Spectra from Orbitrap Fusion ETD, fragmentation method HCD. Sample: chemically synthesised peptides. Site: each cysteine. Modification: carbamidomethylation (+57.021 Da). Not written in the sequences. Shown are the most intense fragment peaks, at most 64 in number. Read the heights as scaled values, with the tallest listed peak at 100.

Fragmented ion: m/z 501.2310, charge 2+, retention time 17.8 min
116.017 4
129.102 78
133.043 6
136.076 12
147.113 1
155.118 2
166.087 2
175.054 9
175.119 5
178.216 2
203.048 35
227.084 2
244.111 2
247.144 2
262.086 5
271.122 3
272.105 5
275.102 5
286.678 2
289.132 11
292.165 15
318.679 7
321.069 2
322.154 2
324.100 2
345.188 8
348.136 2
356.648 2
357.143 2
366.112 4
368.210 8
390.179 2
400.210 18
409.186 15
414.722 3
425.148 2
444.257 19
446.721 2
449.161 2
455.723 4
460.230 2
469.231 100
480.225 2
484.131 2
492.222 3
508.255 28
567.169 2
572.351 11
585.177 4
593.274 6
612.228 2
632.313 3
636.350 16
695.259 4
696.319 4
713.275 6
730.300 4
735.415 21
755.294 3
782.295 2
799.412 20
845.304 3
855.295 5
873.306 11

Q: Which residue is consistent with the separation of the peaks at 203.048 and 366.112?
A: Peak-to-peak difference 163.064; matches tyrosine (Y), residue mass 163.063.

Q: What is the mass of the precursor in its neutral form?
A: It comes to 1000.447 Da, via (m/z − 1.00728) × 2.

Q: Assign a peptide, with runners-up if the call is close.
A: (+42.01)-CYKVSM(+15.99)R [strong, 90%]

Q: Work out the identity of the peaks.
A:
133.043	imm. C(cam)
136.076	imm. Y
175.054	a1
175.119	y1
203.048	b1
286.678	y5-CH4SO²⁺
318.679	y5²⁺
322.154	y2
345.188	y3-CH4SO
366.112	b2
368.210	y6-CH4SO²⁺
400.210	y6²⁺
409.186	y3
444.257	y4-CH4SO
469.231	prec-CH4SO²⁺
492.222	prec-H2O²⁺
508.255	y4
572.351	y5-CH4SO
593.274	b4
636.350	y5
735.415	y6-CH4SO
799.412	y6